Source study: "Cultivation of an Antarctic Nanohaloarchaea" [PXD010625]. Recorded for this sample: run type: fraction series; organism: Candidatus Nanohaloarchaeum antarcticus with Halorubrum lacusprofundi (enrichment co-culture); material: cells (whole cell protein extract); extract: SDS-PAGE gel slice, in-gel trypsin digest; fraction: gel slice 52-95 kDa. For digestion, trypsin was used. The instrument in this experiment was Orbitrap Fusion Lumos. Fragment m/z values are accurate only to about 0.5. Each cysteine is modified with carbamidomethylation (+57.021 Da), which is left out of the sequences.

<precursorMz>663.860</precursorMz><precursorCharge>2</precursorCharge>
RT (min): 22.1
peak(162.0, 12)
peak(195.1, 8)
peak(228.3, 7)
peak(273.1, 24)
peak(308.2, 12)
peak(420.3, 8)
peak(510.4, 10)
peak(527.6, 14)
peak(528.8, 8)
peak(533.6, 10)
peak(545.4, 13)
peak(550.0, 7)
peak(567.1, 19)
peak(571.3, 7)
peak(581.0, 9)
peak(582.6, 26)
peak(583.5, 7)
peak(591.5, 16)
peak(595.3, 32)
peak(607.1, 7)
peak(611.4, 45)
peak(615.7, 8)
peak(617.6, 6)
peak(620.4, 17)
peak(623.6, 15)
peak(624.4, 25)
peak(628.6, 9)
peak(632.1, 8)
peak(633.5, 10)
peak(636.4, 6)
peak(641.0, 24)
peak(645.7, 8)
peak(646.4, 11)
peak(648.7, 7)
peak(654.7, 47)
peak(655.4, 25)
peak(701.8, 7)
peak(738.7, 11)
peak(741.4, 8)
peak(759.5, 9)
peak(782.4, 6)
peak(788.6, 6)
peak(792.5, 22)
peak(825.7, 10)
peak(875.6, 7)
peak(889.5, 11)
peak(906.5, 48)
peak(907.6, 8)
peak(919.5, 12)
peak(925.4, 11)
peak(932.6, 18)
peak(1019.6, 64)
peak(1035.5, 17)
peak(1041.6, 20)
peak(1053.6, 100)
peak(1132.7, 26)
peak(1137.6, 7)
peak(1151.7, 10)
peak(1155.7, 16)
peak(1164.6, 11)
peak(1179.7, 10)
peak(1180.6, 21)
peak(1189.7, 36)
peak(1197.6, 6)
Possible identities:
1. HGISGSKDSVLAR	99%
Mods: none
Elemental formula: C55H95N19O19
Monoisotopic mass: 1325.7052 Da
Order taken from the database: K7-D8, S9-R13
Peak identities:
b2: 195.1
y2-H2O: 228.3
b3: 308.2
y10++: 510.4
y5: 545.4
y11++: 567.1
y12++: 595.3
p-H2O++: 654.7
b8: 782.4
y7: 788.6
y8: 875.6
y9: 932.6
y10: 1019.6
a11: 1053.6
y11: 1132.7
y12: 1189.7